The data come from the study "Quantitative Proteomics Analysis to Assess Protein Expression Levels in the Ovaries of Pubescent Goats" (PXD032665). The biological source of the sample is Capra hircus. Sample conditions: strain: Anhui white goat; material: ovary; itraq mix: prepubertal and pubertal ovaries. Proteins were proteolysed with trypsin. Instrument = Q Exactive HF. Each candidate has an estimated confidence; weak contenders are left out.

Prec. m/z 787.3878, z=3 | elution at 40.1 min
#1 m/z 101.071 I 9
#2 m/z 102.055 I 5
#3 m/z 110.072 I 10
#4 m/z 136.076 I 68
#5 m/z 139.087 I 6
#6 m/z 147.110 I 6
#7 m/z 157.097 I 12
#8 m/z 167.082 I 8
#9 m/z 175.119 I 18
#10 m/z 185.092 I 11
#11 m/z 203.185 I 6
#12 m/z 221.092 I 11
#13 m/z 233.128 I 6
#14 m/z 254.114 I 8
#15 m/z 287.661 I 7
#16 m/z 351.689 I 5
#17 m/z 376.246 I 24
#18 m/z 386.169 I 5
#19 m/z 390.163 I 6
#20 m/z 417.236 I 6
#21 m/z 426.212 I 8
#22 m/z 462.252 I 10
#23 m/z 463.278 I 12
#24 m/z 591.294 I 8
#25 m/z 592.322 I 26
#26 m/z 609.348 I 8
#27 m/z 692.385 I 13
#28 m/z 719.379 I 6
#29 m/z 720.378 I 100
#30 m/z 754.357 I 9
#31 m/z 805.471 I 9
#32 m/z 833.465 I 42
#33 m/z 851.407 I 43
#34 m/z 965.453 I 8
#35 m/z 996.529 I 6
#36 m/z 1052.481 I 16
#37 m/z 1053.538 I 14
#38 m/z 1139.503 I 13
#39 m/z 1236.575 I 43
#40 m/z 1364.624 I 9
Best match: [+304.2054]-ASEQIYGAPSSNPYEC[+71.0371]LR
Confidence: 75%
Next best: something else (25%)
Neutral mass: 2359.142 Da
Annotated peaks: y1 = 175.12, y3 = 462.25, y4 = 591.29, y5 = 754.36, y6 = 851.41, y6++ = 426.21, y7 = 965.45, y8 = 1052.48, y9 = 1139.50, y10 = 1236.58, y12 = 1364.62, b1 = 376.25, b2 = 463.28, b3 = 592.32, b4 = 720.38, b5 = 833.47, b6 = 996.53, b7 = 1053.54, a4 = 692.39, a5 = 805.47, int. PS-CO = 157.10, int. PS-H2O = 167.08, int. PS = 185.09, int. YG = 221.09, int. PSSN = 386.17, int. PYE = 390.16, Q immonium = 101.07, E immonium = 102.06, Y immonium = 136.08